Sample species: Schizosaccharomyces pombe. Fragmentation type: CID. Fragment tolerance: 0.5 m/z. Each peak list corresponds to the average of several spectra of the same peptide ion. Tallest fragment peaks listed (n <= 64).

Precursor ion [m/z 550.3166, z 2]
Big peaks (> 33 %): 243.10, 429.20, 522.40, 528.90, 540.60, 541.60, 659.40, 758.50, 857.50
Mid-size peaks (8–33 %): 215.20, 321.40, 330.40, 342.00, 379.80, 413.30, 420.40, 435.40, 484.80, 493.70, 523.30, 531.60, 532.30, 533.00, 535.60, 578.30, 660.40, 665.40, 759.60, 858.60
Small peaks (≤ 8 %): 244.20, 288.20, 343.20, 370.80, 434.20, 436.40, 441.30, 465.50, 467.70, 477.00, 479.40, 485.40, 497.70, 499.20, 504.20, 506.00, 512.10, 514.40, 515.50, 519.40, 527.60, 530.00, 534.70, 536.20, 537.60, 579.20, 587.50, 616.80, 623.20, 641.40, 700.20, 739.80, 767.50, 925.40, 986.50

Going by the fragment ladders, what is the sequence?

Charge 2+ and m/z 550.3166 put the neutral mass of the precursor at 1098.619 Da.

The y ions, taken from the C-terminus, build up from water plus a proton (19.018):
y2 288.20: +269.18 = a gap that could be L/I + R
y3 435.40: +147.20 = F
y4 522.40: +87.00 = S
y5 659.40: +137.00 = H
y6 758.50: +99.10 = V
y7 857.50: +99.00 = V
y8 986.50: +129.00 = E
How far from the last y ion to MH+? 113.13 = L/I

Reading from the N-terminal end, the b series starts at a proton (1.007):
b2 243.10: +242.09 = a gap that could be E + L/I, or K/Q + N
b4 441.30: +198.20 = a gap that could be P + T, or V + V
b5 578.30: +137.00 = H
b6 665.40: +87.10 = S
b8 925.40: +260.00 = a gap that could be E + M, or F + L/I, or L/I + M(+15.99), or P + Y
Whole peptide (MH+, less water) minus the last b ion: 156.22 = R

b 925.40 plus y 288.20 differs from the neutral mass plus two protons by 112.97 = L/I

The matched peptide is IEVVHSFLR, calculated mass 1098.619 Da. Telling L from I takes more than these masses.

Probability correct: 99%
Assigned peaks: 288.20 = y2 | 435.40 = y3 | 522.40 = y4 | 659.40 = y5 | 330.40 = y5++ | 758.50 = y6 | 379.80 = y6++ | 857.50 = y7 | 429.20 = y7++ | 986.50 = y8 | 493.70 = y8++ | 243.10 = b2 | 441.30 = b4 | 578.30 = b5 | 665.40 = b6 | 925.40 = b8 | 504.20 = y4-H2O | 641.40 = y5-H2O | 321.40 = y5-H2O++ | 420.40 = y7-H2O++ | 484.80 = y8-H2O++ | 215.20 = a2 | 413.30 = a4 | 541.60 = p-H2O++ | 523.30 = y4 iso1 | 579.20 = b5 iso1 | 660.40 = y5 iso1 | 759.60 = y6 iso1 | 858.60 = y7 iso1